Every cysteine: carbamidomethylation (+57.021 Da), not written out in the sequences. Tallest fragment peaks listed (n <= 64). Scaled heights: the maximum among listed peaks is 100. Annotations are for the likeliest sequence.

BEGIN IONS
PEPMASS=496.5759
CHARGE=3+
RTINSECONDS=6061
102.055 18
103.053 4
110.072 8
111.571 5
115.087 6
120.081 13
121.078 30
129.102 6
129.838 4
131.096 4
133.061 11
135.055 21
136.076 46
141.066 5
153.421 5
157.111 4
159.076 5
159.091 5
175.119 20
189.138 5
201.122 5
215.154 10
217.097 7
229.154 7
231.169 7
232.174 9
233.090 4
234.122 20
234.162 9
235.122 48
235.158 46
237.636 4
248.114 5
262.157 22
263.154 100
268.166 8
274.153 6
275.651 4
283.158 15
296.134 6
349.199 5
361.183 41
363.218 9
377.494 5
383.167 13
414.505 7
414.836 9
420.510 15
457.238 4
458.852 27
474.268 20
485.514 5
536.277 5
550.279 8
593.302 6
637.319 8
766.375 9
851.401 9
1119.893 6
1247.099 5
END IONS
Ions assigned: {"y1": 175.12, "y3": 361.18, "y4": 474.27, "y4(2+)": 237.64, "y5": 637.32, "y6": 766.38, "b2": 159.08, "b3": 296.13, "b4": 383.17, "b6": 593.30, "b8": 851.40, "y4-17": 457.24, "b2-18": 141.07, "imm. E": 102.06, "imm. H": 110.07, "imm. Y": 136.08}
Proposed peptides:
  SAHSPIEEYIGER (prob. 99%)
Modified residues: none
Chemical formula: C64H98N18O23
Backbone bonds with an ion: 9 of 12
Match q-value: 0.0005
From protein: Lipoxygenase (LOC112292817, A4ZFY7)
Position in protein: 856-868
Species: Physcomitrium patens
Measured neutral mass: 1486.706 Da
Cleavage: one end was not made by the enzyme
Order not shown by the fragments: S1-A2, P5-I6, G11-E12

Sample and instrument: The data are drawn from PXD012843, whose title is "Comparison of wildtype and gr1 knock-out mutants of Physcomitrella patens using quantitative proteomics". This one is from Physcomitrium patens. Experimental condition: material: protonema; treatment: high light; time: 1 h; mixed genotypes: wild type background (plastid roGFP2 sensor line) and gr1 knockout. Digestion enzyme: trypsin. The mass spectrometer used was Q Exactive, with HCD as the fragmentation method.